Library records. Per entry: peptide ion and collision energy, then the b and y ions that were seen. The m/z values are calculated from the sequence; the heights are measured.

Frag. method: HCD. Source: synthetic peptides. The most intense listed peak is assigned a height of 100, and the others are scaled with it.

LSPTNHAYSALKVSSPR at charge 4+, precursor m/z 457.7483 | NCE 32
175.119 6 y1
201.123 36 b2
272.172 6 y2
273.156 2 y5^2+
337.203 16 y6^2+
359.204 12 y3
393.745 4 y7^2+
429.264 4 y8^2+
439.242 6 y12^3+
446.236 82 y4
472.780 13 y9^2+
477.256 5 y13^3+
510.939 17 y14^3+
543.290 59 y15^3+
545.304 100 y5
554.311 17 y10^2+
572.301 18 y16^3+
589.830 19 y11^2+
650.326 4 b6
658.359 17 y12^2+
673.399 34 y6
715.381 12 y13^2+
765.905 13 y14^2+
786.483 10 y7
857.520 5 y8
944.552 8 y9
1042.495 4 b10
1107.616 6 y10
1178.653 5 y11

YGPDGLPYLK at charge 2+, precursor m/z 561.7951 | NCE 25
147.113 4 y1
221.092 6 b2
260.197 2 y2
433.172 3 b4
451.753 100 y8^2+
480.263 16 y9^2+
520.313 13 y4
603.277 3 b6
633.397 2 y5
690.419 9 y6
805.445 6 y7
902.498 8 y8
959.520 10 y9
976.477 1 b9

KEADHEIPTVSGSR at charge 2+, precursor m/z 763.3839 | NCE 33
175.119 7 y1
258.145 2 b2
319.172 2 y3
329.182 5 b3
406.204 7 y4
444.209 20 b4
511.251 7 b9^2+
541.783 10 y10^2+
581.268 15 b5
599.297 2 y11^2+
606.321 2 y6
634.815 12 y12^2+
703.373 100 y7
710.310 20 b6
816.457 34 y8
823.394 29 b7
945.500 29 y9
1082.559 32 y10
1197.586 7 y11
1268.623 7 y12

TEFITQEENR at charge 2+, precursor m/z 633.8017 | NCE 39
175.119 14 y1
231.098 100 b2
289.162 22 y2
378.166 14 b3
418.204 12 y3
547.247 12 y4
675.306 11 y5
776.353 53 y6
889.437 19 y7
1036.506 19 y8

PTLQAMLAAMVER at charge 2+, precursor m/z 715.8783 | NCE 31
175.119 19 y1
199.108 41 b2
304.162 5 y2
312.192 17 b3
403.230 8 y3
440.250 38 b4
511.287 28 b5
534.270 17 y4
560.286 3 y10^2+
605.308 30 y5
616.828 3 y11^2+
642.328 15 b6
676.345 60 y6
755.412 6 b7
789.429 57 y7
826.449 3 b8
897.486 2 b9
920.469 78 y8
991.506 100 y9
1119.565 63 y10
1232.649 36 y11
1333.697 15 y12

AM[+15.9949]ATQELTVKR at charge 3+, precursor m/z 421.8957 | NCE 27
175.119 9 y1
201.645 1 y3^2+
219.080 19 b2
252.169 6 y4^2+
290.117 4 b3
303.214 7 y2
308.711 10 y5^2+
373.232 2 y6^2+
391.165 2 b4
402.282 12 y3
437.261 13 y7^2+
487.785 34 y8^2+
503.330 41 y4
519.223 3 b5
523.304 100 y9^2+
596.821 12 y10^2+
616.414 19 y5
648.266 5 b6
745.457 22 y6
873.515 10 y7
974.563 2 y8

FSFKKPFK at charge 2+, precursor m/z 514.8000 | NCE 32
147.113 40 y1
235.108 42 b2
294.181 14 y2
391.234 100 y3
397.750 35 y6^2+
441.266 81 y7^2+
510.271 7 b4
519.329 55 y4
638.366 17 b5
647.424 43 y5
735.419 14 b6
794.492 56 y6
881.524 58 y7

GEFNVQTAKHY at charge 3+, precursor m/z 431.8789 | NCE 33
182.081 20 y1
187.071 52 b2
310.164 4 y5^2+
319.140 100 y2
374.193 10 y6^2+
423.727 16 y7^2+
447.235 16 y3
480.749 20 y8^2+
518.272 17 y4
554.283 16 y9^2+
619.320 49 y5
747.378 28 y6
846.447 19 y7
960.490 4 y8

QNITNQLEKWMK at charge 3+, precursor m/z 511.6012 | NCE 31
147.113 40 y1
243.109 20 b2
278.153 19 y2
296.667 2 y4^2+
356.193 6 b3
361.189 2 y5^2+
417.731 6 y6^2+
457.241 7 b4
464.233 36 y3
481.760 11 y7^2+
538.781 48 y8^2+
571.283 8 b5
589.305 100 y9^2+
592.328 28 y4
645.847 31 y10^2+
693.845 6 b11^2+
702.869 8 y11^2+
721.370 51 y5
834.454 42 y6
962.513 13 y7
1076.556 8 y8
1177.603 7 y9

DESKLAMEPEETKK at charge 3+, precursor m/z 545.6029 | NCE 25
147.113 9 y1
245.077 28 b2
332.109 2 b3
366.200 100 y6^2+
376.255 3 y3
388.186 5 b7^2+
430.722 2 y7^2+
452.708 17 b8^2+
496.242 5 y8^2+
505.298 6 y4
531.760 3 y9^2+
573.288 7 b5
588.302 5 y10^2+
634.341 7 y5
644.325 18 b6
695.866 41 y12^2+
731.393 75 y6
775.365 20 b7
860.436 6 y7
904.408 21 b8